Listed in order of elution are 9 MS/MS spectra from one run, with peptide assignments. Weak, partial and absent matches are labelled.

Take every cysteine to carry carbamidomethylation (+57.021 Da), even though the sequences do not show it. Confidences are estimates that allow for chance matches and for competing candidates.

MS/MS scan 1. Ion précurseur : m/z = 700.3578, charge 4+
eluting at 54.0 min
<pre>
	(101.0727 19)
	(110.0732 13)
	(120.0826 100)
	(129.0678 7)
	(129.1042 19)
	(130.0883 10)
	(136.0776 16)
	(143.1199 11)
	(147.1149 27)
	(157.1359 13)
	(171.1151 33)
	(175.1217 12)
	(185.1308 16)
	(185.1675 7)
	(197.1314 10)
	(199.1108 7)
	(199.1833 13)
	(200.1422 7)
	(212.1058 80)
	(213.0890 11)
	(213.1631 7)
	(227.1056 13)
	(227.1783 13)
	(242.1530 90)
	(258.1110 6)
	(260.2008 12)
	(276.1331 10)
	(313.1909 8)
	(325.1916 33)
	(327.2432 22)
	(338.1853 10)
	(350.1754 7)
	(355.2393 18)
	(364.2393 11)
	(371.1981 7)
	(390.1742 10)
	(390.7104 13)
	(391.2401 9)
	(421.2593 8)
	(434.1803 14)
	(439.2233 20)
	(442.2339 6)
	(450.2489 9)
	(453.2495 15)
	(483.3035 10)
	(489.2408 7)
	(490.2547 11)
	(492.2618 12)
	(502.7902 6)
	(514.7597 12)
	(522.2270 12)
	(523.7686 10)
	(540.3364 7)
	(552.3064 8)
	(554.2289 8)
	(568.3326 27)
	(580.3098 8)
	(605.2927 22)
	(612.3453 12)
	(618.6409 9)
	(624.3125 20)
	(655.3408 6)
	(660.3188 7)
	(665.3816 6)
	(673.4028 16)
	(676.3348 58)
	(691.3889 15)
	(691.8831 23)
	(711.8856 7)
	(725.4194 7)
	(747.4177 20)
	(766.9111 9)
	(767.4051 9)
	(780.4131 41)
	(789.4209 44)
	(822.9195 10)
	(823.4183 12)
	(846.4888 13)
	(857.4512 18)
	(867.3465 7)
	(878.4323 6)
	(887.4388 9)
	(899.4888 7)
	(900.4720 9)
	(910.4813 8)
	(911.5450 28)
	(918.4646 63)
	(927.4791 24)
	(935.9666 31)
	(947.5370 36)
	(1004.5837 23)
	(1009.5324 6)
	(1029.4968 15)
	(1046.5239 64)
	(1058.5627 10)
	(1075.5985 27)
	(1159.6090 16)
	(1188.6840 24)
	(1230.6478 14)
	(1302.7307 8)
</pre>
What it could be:
1. LIHGFPDFPETNCHQPELLIYEK via the M+1 peak 99%
Theoretical neutral mass: 2796.3581 Da | Share of listed intensity explained: 33% | Neutral mass: 2797.402 Da (M+1 peak) | Order not fixed by the main ion series: T11-Q15, P16-L19, Y21-E22
Fragment matches: y1 147.1149 | y3 439.2233 | y4 552.3064 | y8 1004.5837 | y8^2 502.7902 | y13^2 822.9195 | y14^2 887.4388 | y15^2 935.9666 | y15^3 624.3125 | b2 227.1783 | b3 364.2393 | b4 421.2593 | b5 568.3326 | b6 665.3816 | b7 780.4131 | b7^2 390.7104 | b8 927.4791 | y1-18 129.1042 | y1-17 130.0883 | y14-18^2 878.4323 | b12-17^2 676.3348 | a2 199.1833 | a5 540.3364 | a8 899.4888 | Q immonium 101.0727 | H immonium 110.0732 | F immonium 120.0826 | Y immonium 136.0776 | y13^2 iso1 823.4183

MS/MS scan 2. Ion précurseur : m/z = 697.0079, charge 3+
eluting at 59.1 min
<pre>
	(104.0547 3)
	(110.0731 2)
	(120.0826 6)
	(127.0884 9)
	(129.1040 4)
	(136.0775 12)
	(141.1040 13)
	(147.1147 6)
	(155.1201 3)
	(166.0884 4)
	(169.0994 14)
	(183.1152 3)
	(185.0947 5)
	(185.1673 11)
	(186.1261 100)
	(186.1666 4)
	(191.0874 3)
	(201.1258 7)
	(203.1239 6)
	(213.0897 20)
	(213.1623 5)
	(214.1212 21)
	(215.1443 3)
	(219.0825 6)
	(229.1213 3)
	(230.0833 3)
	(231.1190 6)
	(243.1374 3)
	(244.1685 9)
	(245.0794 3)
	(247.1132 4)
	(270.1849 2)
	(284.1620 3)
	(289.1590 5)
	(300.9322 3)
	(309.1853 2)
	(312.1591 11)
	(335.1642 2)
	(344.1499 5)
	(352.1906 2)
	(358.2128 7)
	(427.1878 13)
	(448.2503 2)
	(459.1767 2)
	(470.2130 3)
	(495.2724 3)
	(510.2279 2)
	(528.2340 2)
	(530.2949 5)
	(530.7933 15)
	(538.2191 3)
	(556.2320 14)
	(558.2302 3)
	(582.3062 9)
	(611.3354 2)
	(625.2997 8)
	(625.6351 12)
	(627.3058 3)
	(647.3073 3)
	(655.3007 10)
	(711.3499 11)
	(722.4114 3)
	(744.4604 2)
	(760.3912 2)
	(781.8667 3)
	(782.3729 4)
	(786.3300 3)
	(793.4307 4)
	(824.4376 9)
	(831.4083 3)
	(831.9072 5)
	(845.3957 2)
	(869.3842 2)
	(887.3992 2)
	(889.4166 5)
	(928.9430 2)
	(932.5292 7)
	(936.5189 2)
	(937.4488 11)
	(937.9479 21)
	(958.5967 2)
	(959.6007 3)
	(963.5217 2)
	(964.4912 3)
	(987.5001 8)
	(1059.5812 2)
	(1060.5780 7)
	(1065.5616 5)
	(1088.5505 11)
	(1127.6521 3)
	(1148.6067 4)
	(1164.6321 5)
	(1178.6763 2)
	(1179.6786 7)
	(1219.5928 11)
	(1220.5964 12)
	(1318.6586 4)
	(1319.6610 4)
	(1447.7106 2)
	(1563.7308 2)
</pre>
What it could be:
1. NVPDVDEVMTYIESHNPK via the M+2 peak 95%
Theoretical neutral mass: 2085.9677 Da | Share of listed intensity explained: 56% | Neutral mass: 2088.002 Da (M+2 peak) | Order not fixed by the main ion series: N1-V2, P3-D4
Fragment matches: y1 147.1147 | y2 244.1685 | y3 358.2128 | y4 495.2724 | y5 582.3062 | y6 711.3499 | y7 824.4376 | y8 987.5001 | y9 1088.5505 | y10 1219.5928 | y11 1318.6586 | y12 1447.7106 | y13^2 781.8667 | y14^2 831.4083 | y16^2 937.4488 | y16^3 625.2997 | b2 214.1212 | y1-18 129.1040 | a2 186.1261 | int(VPD) 312.1591 | int(VDE) 344.1499 | int(PDVD) 427.1878 | int(DVDE) 459.1767 | int(PDVDE) 556.2320 | int(PDVDEV) 655.3007 | M immonium 104.0547 | H immonium 110.0731 | Y immonium 136.0775 | y16^3 iso1 625.6351 | y13^2 iso1 782.3729 | y14^2 iso1 831.9072 | y16^2 iso1 937.9479 | y10 iso1 1220.5964 | y11 iso1 1319.6610

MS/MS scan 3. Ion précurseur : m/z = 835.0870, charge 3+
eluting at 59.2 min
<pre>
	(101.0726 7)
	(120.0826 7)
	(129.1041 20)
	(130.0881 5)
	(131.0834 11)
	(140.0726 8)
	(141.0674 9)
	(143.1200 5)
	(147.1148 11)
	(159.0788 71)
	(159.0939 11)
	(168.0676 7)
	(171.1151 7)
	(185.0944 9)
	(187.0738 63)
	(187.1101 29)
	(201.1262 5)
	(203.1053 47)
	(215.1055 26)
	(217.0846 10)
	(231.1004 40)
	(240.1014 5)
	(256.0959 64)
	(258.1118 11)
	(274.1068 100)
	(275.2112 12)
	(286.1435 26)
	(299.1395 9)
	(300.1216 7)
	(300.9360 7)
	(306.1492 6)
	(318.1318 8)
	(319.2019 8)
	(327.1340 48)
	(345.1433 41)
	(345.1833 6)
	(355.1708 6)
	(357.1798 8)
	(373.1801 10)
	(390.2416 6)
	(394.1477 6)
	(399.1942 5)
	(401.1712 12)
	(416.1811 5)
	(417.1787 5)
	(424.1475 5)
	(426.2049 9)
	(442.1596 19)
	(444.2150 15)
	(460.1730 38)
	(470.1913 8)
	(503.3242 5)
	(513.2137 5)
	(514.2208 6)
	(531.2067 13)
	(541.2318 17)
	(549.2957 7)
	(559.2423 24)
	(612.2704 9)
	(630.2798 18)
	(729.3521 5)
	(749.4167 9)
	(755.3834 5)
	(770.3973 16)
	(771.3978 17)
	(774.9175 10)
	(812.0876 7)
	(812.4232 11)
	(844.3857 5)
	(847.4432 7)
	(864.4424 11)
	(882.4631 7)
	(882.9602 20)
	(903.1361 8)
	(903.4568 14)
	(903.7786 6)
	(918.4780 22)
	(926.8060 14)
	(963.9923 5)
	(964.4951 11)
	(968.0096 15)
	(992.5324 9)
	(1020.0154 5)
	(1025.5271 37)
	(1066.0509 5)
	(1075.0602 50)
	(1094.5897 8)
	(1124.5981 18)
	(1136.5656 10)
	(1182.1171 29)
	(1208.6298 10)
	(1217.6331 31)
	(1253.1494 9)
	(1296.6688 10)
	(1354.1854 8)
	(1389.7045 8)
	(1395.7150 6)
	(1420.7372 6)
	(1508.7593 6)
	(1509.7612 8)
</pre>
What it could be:
1. TESEQYAAINWNSFEDILDKK via the M+2 peak 65%
2. TESEQYAAIN(deam)WNSFEDILDKK via the M+1 peak 20%
Either deamidation, or the instrument picked a heavier isotope.
Neutral mass: 2502.239 Da (M+2 peak)
Fragment matches, taking the likeliest candidate: y1 147.1148 | y2 275.2112 | y3 390.2416 | y4 503.3242 | y9 1094.5897 | y10 1208.6298 | y12 1508.7593 | y15^2 882.4631 | y16^2 963.9923 | b2 231.1004 | b3 318.1318 | y1-18 129.1041 | y1-17 130.0881 | y3-17^2 187.1101 | b3-18 300.1216 | a2 203.1053 | Q immonium 101.0726 | F immonium 120.0826 | W immonium 159.0939 | y15^2 iso1 882.9602 | y16^2 iso1 964.4951 | y12 iso1 1509.7612

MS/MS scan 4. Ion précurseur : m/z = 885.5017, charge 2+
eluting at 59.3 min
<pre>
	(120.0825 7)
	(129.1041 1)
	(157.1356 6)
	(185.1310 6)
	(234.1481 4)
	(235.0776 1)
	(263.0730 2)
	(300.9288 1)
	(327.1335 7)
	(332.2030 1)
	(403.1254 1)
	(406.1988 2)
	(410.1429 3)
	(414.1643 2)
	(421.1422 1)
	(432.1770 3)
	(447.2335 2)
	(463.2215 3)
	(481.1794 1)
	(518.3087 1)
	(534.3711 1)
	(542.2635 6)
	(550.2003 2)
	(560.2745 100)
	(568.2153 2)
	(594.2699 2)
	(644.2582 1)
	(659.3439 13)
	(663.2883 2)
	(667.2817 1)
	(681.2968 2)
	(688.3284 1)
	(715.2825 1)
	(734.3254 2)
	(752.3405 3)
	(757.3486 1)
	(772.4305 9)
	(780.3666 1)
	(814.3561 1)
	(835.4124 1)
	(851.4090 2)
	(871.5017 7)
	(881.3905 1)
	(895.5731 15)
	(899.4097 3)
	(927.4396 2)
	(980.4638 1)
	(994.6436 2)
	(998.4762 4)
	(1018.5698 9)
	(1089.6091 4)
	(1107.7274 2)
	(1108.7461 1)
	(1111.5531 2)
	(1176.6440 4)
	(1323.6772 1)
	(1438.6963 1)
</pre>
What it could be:
1. SDDGSSILVPPLIISQK via the M+1 peak 60%
Neutral mass: 1768.989 Da (M+1 peak)
Fragment matches: y8 895.5731 | y9 994.6436 | y10 1107.7274 | b7-18 644.2582 | b8-18 757.3486

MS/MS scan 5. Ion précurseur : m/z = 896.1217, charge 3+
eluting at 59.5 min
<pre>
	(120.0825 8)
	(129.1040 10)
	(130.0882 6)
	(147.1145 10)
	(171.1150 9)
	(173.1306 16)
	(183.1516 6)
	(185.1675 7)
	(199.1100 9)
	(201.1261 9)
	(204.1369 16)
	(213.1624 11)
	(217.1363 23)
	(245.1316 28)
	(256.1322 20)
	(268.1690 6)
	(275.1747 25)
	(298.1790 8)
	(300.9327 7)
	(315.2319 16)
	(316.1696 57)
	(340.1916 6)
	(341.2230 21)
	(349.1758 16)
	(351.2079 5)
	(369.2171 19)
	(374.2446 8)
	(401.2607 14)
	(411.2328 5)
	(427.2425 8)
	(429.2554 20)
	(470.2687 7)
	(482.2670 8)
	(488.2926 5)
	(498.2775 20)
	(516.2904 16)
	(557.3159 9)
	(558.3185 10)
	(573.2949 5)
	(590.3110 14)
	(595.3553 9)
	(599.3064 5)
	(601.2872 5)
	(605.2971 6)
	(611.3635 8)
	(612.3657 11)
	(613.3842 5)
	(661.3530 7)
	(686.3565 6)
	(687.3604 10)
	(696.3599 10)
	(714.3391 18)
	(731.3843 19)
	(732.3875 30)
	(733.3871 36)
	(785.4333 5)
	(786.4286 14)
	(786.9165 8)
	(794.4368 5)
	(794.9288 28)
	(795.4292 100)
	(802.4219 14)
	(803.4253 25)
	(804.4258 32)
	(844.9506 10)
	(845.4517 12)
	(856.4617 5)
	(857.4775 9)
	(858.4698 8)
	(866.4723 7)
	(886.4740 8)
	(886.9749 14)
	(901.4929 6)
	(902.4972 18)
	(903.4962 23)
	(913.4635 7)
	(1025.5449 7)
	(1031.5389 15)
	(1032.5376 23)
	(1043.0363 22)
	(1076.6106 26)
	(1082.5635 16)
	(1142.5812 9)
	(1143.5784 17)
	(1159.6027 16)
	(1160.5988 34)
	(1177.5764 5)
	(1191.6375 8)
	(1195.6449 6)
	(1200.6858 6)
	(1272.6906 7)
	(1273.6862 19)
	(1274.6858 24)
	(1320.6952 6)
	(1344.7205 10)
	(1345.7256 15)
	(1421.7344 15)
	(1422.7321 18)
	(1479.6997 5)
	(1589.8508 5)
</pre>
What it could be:
1. GDVSELPSGAGPLDFAFNIHTEIGNK via the M+1 peak 60%
Neutral mass: 2685.343 Da (M+1 peak)
Fragment matches: y1 147.1145 | y6 661.3530 | y9 1025.5449 | y16^2 886.9749 | y20^2 1043.0363 | b6 601.2872 | y1-18 129.1040 | y1-17 130.0882 | y12-17^2 687.3604 | y17-18^2 913.4635 | a6 573.2949 | F immonium 120.0825

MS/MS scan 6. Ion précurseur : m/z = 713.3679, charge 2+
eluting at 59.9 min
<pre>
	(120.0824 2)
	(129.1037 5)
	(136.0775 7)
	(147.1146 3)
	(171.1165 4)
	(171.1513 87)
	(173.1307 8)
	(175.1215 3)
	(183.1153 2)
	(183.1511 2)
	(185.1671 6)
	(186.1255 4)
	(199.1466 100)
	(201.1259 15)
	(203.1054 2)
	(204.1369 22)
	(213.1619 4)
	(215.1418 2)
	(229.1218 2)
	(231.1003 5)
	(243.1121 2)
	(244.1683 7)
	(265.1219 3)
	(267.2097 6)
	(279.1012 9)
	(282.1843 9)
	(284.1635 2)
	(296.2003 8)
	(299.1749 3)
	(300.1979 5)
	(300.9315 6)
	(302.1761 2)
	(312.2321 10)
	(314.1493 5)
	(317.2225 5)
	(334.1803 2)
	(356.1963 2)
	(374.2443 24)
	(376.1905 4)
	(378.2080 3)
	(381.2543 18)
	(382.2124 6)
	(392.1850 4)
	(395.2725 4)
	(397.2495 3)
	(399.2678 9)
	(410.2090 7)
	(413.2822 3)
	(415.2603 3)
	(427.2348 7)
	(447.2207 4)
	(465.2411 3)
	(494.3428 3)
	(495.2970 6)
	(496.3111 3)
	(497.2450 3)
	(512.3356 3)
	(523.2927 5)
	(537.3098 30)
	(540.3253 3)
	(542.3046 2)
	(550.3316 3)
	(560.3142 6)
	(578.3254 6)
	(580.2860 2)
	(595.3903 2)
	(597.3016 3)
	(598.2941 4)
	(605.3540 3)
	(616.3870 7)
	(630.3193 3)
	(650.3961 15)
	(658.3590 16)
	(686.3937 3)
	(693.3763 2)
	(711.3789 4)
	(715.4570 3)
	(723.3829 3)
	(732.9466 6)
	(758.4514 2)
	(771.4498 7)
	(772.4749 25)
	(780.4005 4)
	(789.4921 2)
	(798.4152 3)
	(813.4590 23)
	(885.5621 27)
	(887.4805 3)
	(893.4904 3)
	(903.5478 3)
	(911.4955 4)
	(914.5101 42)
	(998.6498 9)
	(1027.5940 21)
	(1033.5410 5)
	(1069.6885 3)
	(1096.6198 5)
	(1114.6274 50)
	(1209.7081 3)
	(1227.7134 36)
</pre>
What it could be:
1. YDLFDLPISGER via the M+1 peak 30%
Neutral mass: 1424.721 Da (M+1 peak)
Fragment matches: y1 175.1215 | y6 658.3590 | y7 771.4498 | y9 1033.5410 | b2 279.1012 | b3 392.1850 | F immonium 120.0824 | Y immonium 136.0775

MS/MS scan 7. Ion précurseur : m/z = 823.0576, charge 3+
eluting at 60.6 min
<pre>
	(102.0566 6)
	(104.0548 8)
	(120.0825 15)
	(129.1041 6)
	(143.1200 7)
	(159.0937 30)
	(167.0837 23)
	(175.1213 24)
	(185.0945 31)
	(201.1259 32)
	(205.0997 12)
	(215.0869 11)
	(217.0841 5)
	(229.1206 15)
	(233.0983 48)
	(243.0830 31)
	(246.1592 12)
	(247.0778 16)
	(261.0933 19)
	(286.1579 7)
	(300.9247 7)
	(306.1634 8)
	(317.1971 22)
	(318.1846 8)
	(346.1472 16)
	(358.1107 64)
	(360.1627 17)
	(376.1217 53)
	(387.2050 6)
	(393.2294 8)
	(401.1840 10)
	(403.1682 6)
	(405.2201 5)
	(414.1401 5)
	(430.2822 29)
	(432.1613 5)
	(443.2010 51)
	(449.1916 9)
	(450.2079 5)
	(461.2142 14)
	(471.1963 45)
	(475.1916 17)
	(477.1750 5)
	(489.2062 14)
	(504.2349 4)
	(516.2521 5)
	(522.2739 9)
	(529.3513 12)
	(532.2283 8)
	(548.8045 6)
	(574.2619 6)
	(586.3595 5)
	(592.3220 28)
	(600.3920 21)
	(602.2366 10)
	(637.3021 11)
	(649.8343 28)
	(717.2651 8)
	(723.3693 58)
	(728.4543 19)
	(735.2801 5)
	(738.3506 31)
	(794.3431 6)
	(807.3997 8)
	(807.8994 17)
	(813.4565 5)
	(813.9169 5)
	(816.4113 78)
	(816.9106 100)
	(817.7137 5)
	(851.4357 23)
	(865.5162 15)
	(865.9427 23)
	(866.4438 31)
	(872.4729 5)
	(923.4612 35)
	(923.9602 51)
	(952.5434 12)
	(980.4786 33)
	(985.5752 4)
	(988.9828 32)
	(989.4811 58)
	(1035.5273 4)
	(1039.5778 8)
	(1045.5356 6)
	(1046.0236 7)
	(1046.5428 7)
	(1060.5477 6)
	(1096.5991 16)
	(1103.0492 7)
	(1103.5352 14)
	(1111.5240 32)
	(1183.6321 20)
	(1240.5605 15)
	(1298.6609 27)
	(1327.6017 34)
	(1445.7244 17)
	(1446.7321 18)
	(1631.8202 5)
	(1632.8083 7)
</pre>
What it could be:
1. EMDIMDVWFDSGSSHQAVLAAR via the M+2 peak 99%
Theoretical neutral mass: 2464.1151 Da | Share of listed intensity explained: 72% | Neutral mass: 2466.151 Da (M+2 peak) | Order not fixed by the main ion series: E1-M2
Fragment matches: y1 175.1213 | y2 246.1592 | y3 317.1971 | y4 430.2822 | y5 529.3513 | y6 600.3920 | y7 728.4543 | y8 865.5162 | y9 952.5434 | y10 1039.5778 | y11 1096.5991 | y11^2 548.8045 | y12 1183.6321 | y12^2 592.3220 | y13 1298.6609 | y13^2 649.8343 | y14 1445.7244 | y14^2 723.3693 | y15 1631.8202 | y15^2 816.4113 | y16^2 865.9427 | y17^2 923.4612 | y18^2 988.9828 | b2 261.0933 | b3 376.1217 | b4 489.2062 | b6 735.2801 | y15-18^2 807.3997 | y15-17^2 807.8994 | b2-18 243.0830 | b3-18 358.1107 | b4-18 471.1963 | b5-18 602.2366 | b6-18 717.2651 | a1 102.0566 | a2 233.0983 | a4 461.2142 | int(DI-28) 201.1259 | int(DI) 229.1206 | int(MD) 247.0778 | int(VW) 286.1579 | int(MDV) 346.1472 | int(MDI) 360.1627 | int(DVW) 401.1840 | int(DIMD) 475.1916 | int(MDVW) 532.2283 | M immonium 104.0548 | F immonium 120.0825 | W immonium 159.0937 | y15^2 iso1 816.9106 | y16^2 iso1 866.4438 | y17^2 iso1 923.9602 | y18^2 iso1 989.4811 | y14 iso1 1446.7321

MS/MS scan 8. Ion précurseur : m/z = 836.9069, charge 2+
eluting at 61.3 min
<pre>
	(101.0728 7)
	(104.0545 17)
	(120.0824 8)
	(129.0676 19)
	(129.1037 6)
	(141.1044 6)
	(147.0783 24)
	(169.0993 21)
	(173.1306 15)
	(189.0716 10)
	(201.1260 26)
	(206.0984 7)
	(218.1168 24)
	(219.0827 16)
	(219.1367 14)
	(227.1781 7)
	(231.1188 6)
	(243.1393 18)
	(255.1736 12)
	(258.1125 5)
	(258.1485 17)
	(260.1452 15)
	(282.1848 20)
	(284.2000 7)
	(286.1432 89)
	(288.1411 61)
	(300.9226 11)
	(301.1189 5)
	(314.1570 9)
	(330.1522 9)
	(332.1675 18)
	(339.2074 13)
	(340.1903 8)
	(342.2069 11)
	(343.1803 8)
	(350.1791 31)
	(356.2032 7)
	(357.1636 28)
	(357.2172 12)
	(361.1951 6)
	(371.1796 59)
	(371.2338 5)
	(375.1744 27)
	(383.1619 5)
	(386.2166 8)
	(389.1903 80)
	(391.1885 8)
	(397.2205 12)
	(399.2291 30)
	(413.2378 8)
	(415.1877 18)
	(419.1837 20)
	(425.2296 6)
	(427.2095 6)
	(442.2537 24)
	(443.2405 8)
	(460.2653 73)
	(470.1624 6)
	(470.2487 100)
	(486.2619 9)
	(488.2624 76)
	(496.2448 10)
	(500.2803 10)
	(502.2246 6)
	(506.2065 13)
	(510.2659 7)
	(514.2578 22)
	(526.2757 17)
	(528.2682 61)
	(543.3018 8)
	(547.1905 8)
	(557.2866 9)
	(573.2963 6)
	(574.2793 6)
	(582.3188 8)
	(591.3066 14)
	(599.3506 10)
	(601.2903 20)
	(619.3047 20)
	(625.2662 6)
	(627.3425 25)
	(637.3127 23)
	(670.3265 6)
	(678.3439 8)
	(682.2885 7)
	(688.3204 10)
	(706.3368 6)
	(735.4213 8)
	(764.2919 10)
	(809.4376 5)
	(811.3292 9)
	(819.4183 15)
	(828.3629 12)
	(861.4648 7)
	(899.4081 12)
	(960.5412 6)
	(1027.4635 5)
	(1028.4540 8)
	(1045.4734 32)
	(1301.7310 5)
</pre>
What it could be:
1. DGLIEVPAIMDNGEAGA via the M+1 peak 90%
Theoretical neutral mass: 1670.7822 Da | Share of listed intensity explained: 26% | Neutral mass: 1671.799 Da (M+1 peak) | Order not fixed by the main ion series: D1-L3, P7-I9, M10-E14, G16-A17
Fragment matches: y2 147.0783 | y3 218.1168 | y8 764.2919 | y11 1045.4734 | b3 286.1432 | b4 399.2291 | b5 528.2682 | b6 627.3425 | y2-18 129.0676 | y11-18 1027.4635 | y11-17 1028.4540 | b5-18 510.2659 | a3 258.1485 | a4 371.2338 | a5 500.2803 | a6 599.3506 | int(GEA) 258.1125 | int(PAI) 282.1848 | int(GLI) 284.2000 | int(NGE) 301.1189 | int(IEV) 342.2069 | M immonium 104.0545

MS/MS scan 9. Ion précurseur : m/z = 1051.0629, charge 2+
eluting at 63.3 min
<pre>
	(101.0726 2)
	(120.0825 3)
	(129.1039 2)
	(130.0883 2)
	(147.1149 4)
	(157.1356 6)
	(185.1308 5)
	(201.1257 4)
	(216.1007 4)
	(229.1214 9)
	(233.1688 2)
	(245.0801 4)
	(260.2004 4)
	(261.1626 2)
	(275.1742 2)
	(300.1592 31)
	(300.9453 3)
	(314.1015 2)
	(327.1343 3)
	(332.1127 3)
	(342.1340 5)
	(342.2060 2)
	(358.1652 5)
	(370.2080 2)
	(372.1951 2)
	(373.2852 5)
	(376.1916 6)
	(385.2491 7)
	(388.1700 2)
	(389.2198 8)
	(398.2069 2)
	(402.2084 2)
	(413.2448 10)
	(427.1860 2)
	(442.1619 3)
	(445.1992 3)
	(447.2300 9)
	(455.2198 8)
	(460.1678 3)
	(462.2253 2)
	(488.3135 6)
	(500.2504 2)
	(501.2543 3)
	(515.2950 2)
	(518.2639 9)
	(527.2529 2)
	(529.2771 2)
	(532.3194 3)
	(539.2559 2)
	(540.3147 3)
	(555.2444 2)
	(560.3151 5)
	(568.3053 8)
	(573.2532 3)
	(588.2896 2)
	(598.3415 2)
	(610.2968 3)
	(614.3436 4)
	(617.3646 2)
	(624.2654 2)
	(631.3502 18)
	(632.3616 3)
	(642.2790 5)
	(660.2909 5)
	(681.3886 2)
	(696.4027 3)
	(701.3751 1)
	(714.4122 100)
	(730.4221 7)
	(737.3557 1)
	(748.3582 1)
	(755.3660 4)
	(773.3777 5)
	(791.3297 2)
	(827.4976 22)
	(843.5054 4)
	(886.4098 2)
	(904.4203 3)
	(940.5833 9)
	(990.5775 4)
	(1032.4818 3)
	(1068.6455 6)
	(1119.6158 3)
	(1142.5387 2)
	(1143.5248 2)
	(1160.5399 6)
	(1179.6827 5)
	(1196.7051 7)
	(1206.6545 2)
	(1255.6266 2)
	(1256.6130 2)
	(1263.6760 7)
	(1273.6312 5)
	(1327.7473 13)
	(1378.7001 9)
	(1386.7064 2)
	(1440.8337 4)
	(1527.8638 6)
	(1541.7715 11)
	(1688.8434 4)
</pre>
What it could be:
1. IDESQSLMQQIIPEDLLK via the M+1 peak 99%
Theoretical neutral mass: 2099.0820 Da | Share of listed intensity explained: 57% | Neutral mass: 2100.111 Da (M+1 peak) | Order not fixed by the main ion series: I1-D2
Fragment matches: y1 147.1149 | y2 260.2004 | y3 373.2852 | y4 488.3135 | y5 617.3646 | y6 714.4122 | y7 827.4976 | y8 940.5833 | y9 1068.6455 | y10 1196.7051 | y11 1327.7473 | y12 1440.8337 | y13 1527.8638 | b2 229.1214 | b3 358.1652 | b4 445.1992 | b5 573.2532 | b6 660.2909 | b7 773.3777 | b8 904.4203 | b9 1032.4818 | b10 1160.5399 | b11 1273.6312 | b12 1386.7064 | y1-18 129.1039 | y1-17 130.0883 | y6-18 696.4027 | y10-17 1179.6827 | b4-18 427.1860 | b5-18 555.2444 | b6-18 642.2790 | b7-18 755.3660 | b8-18 886.4098 | b10-18 1142.5387 | b11-18 1255.6266 | a2 201.1257 | int(SQ) 216.1007 | int(DE) 245.0801 | int(DES-18) 314.1015 | int(DES) 332.1127 | int(PED) 342.1340 | int(DLL) 342.2060 | int(MQQ) 388.1700 | int(IPED) 455.2198 | int(LMQQ) 501.2543 | int(PEDLL) 568.3053 | Q immonium 101.0726

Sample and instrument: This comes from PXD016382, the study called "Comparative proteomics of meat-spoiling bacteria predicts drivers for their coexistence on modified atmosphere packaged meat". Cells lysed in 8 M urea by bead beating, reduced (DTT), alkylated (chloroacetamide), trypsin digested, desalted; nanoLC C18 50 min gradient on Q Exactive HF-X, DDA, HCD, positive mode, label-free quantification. Experimental condition: material: bacterial cells; medium: meat simulation medium; time: exponential growth phase. enzyme=trypsin. Setup: Q Exactive HF-X, HCD.